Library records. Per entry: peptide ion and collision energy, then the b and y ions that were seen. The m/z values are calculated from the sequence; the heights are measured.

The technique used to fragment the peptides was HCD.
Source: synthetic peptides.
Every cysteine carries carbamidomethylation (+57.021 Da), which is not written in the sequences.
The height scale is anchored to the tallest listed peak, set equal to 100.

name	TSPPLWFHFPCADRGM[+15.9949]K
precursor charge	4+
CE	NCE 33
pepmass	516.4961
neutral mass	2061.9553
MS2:
'147.1128' '26' y1
'189.0870' '45' b2
'286.1397' '6' b3
'412.1867' '9' y10^3
'475.7128' '100' y8^2
'507.2708' '14' y4
'523.2360' '8' y12^3
'549.2469' '32' y9^2
'560.9307' '5' y13^3
'593.2816' '45' y14^3
'617.7764' '19' y10^2
'625.6325' '35' y15^3
'682.3559' '6' b6
'691.3106' '16' y11^2
'693.3348' '13' y6
'784.3503' '34' y12^2
'840.8923' '19' y13^2
'853.3655' '13' y7
'889.4187' '23' y14^2
'950.4183' '71' y8
'1097.4867' '13' y9
'1234.5455' '6' y10
END

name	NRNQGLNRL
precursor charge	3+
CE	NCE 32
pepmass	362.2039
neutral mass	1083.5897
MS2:
'132.1019' '8' y1
'193.1008' '3' b3^2
'257.1300' '2' b4^2
'258.1686' '2' y4^2
'271.1513' '23' b2
'288.2030' '7' y2
'385.1942' '23' b3
'399.2043' '2' b7^2
'402.2459' '100' y3
'485.7807' '2' y8^2
'513.2528' '3' b4
'515.3300' '32' y4
'570.2743' '18' b5
'572.3515' '29' y5
'700.4100' '2' y6
END

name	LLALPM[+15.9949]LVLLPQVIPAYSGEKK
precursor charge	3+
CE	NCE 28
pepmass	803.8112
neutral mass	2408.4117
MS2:
'147.1128' '19' y1
'227.1754' '69' b2
'298.2125' '21' b3
'411.2966' '33' b4
'440.2322' '25' y8^2
'461.2718' '28' y4
'658.8641' '46' y12^2
'771.9481' '48' y14^2
'879.4570' '100' y8
'992.5411' '27' y9
'1092.1290' '23' y20^2
'1316.7208' '48' y12
END

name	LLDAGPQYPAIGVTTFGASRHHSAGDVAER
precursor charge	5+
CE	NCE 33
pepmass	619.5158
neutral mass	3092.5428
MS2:
'175.1190' '28' y1
'227.1754' '26' b2
'342.2024' '15' b3
'375.1987' '4' y3
'413.2395' '7' b4
'470.2609' '34' b5
'471.2254' '20' y9^2
'474.2671' '43' y4
'483.9029' '3' y14^3
'532.9257' '11' y15^3
'539.7549' '5' y10^2
'566.6083' '12' y16^3
'567.3137' '12' b6
'589.2940' '6' y5
'600.2908' '27' y17^3
'617.8054' '4' y11^2
'633.3137' '12' y18^3
'646.3155' '27' y6
'652.3208' '53' y19^3
'661.3214' '15' y12^2
'690.0155' '49' y20^3
'695.3723' '48' b7
'696.8400' '16' y13^2
'713.6945' '17' y21^3
'717.3526' '27' y7
'725.3507' '82' y14^2
'746.0454' '100' y22^3
'798.8849' '62' y15^2
'800.3999' '23' y23^3
'804.3846' '23' y8
'849.4088' '61' y16^2
'858.4356' '20' b8
'899.9326' '96' y17^2
'941.4435' '6' y9
'949.4668' '15' y18^2
'977.9775' '72' y19^2
'1026.5255' '8' b10
'1034.5195' '25' y20^2
'1070.0381' '14' y21^2
'1078.5024' '5' y10
'1118.5646' '6' y22^2
END

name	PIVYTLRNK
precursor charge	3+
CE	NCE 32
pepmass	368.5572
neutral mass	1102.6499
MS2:
'147.1128' '12' y1
'211.1441' '42' b2
'310.2125' '11' b3
'397.7296' '21' y6^2
'417.2568' '16' y3
'447.2638' '16' y7^2
'530.3409' '26' y4
'631.3886' '87' y5
'794.4519' '100' y6
'893.5203' '22' y7
END

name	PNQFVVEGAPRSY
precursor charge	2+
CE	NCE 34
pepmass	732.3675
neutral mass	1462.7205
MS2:
'182.0812' '9' y1
'212.1030' '75' b2
'340.1616' '88' b3
'487.2299' '30' b4
'489.2562' '2' y9^2
'522.2671' '29' y4
'586.2984' '11' b5
'593.3042' '8' y5
'650.3256' '74' y6
'685.3668' '2' b6
'779.3682' '62' y7
'878.4366' '100' y8
'977.5051' '75' y9
'1124.5735' '54' y10
'1252.6321' '23' y11
'1366.6750' '14' y12
END

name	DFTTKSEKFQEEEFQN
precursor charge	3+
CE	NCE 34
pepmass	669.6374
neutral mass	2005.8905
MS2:
'133.0608' '100' y1
'261.1194' '6' y2
'263.1026' '23' b2
'364.1503' '11' b3
'408.1878' '1' y3
'465.1980' '2' b4
'606.7984' '2' b10^2
'671.3197' '2' b11^2
'680.3250' '7' b6
'735.8410' '8' b12^2
'800.3623' '14' b13^2
'809.3676' '8' b7
'873.8965' '4' b14^2
'937.4625' '3' b8
'1084.5310' '3' b9
END

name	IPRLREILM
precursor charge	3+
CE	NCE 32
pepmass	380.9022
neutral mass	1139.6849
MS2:
'150.0583' '31' y1
'263.1424' '1' y2
'318.7188' '15' b5^2
'367.2452' '2' b3
'383.2401' '100' b6^2
'439.7822' '33' b7^2
'496.3242' '8' b8^2
'514.3077' '31' y8^2
'765.4730' '2' b6
'774.4542' '2' y6
'878.5571' '5' b7
END

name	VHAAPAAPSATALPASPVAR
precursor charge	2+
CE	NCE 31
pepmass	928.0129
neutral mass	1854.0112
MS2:
'175.1190' '9' y1
'237.1346' '56' b2
'308.1717' '74' b3
'379.2088' '57' b4
'442.2773' '4' y4
'547.2987' '10' b6
'618.3358' '23' b7
'619.3486' '6' y13^2
'697.3992' '23' y7
'738.9121' '5' y16^2
'810.4832' '6' y8
'878.4786' '9' y19^2
'881.5203' '5' y9
'1158.6266' '3' b13
'1237.6899' '65' y13
'1308.7271' '9' y14
'1379.7642' '8' y15
'1476.8169' '100' y16
'1547.8540' '18' y17
'1618.8911' '22' y18
END

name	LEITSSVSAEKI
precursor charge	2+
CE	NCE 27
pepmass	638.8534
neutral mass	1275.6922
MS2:
'132.1019' '1' y1
'243.1339' '100' b2
'260.1969' '11' y2
'356.2180' '14' b3
'389.2395' '4' y3
'457.2657' '9' b4
'460.2766' '6' y4
'517.7900' '9' y10^2
'544.2977' '2' b5
'547.3086' '17' y5
'573.3060' '2' b11^2
'582.3113' '1' y11^2
'631.3297' '1' b6
'646.3770' '8' y6
'730.3981' '2' b7
'733.4091' '16' y7
'817.4302' '1' b8
'820.4411' '44' y8
'921.4888' '81' y9
'1017.5099' '3' b10
'1034.5729' '83' y10
'1145.6049' '4' b11
'1163.6154' '12' y11
END

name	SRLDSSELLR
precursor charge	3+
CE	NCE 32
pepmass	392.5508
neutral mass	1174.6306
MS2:
'175.1190' '98' y1
'201.1472' '3' y3^2
'236.6293' '2' b4^2
'244.1404' '16' b2
'288.2030' '70' y2
'357.2245' '7' b3
'401.2871' '100' y3
'472.2514' '71' b4
'530.3297' '51' y4
'544.8066' '2' y9^2
'559.2834' '29' b5
'617.3617' '14' y5
'646.3155' '20' b6
'704.3937' '2' y6
'775.3581' '18' b7
'819.4207' '2' y7
END

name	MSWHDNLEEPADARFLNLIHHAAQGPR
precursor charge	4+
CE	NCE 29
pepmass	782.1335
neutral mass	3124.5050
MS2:
'175.1190' '5' y1
'219.0798' '3' b2
'272.1717' '5' y2
'329.1932' '5' y3
'368.6961' '68' y7^2
'405.1591' '2' b3
'437.2256' '58' y8^2
'457.2518' '6' y4
'493.7676' '6' y9^2
'528.2889' '24' y5
'542.2180' '12' b4
'567.6534' '100' y15^3
'599.3260' '61' y6
'657.2449' '13' b5
'662.0256' '39' y18^3
'676.3074' '2' b17^3
'705.0399' '13' y19^3
'736.3849' '64' y7
'748.0540' '15' y20^3
'771.2879' '5' b6
'785.7487' '8' y21^3
'797.3831' '11' b20^3
'823.7631' '23' y22^3
'843.0693' '7' b21^3
'850.9764' '10' y15^2
'862.1053' '38' y23^3
'866.7484' '6' b22^3
'873.4438' '34' y8
'884.3719' '10' b7
'890.4274' '4' b23^3
'907.7917' '29' y24^3
'969.8181' '4' y25^3
'984.4717' '4' b26^3
'992.5349' '15' y18^2
'1013.4146' '8' b8
'1013.9575' '16' b17^2
'1057.0562' '8' y19^2
'1070.4995' '21' b18^2
'1127.0415' '19' b19^2
'1142.4572' '13' b9
'1195.5709' '9' b20^2
'1425.5740' '10' b12
END

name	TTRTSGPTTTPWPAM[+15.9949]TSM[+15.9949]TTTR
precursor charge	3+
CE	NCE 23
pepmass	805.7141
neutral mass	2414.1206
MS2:
'175.1190' '2' y1
'452.2302' '5' b9^2
'502.7540' '5' b10^2
'551.2804' '5' b11^2
'564.7548' '100' y10^2
'604.3049' '3' b6
'625.2974' '2' y5
'644.3200' '15' b12^2
'657.7945' '2' y11^2
'692.8464' '8' b13^2
'706.3209' '63' y12^2
'712.3294' '5' y6
'728.3650' '2' b14^2
'756.8447' '7' y13^2
'801.8827' '3' b15^2
'802.4053' '7' b8
'813.3771' '8' y7
'852.4065' '2' b16^2
'903.4531' '8' b9
'960.4125' '11' y8
'969.4402' '2' b18^2
'1004.5007' '55' b10
'1031.4496' '6' y9
'1128.5023' '65' y10
'1287.6328' '42' b12
'1314.5817' '4' y11
'1411.6344' '18' y12
END

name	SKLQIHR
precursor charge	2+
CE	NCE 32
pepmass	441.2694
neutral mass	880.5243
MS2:
'175.1190' '37' y1
'216.1343' '29' b2
'312.1779' '14' y2
'329.2183' '12' b3
'333.7059' '5' y5^2
'397.7534' '14' y6^2
'425.2619' '23' y3
'457.2769' '2' b4
'553.3205' '53' y4
'666.4045' '100' y5
'707.4199' '2' b6
END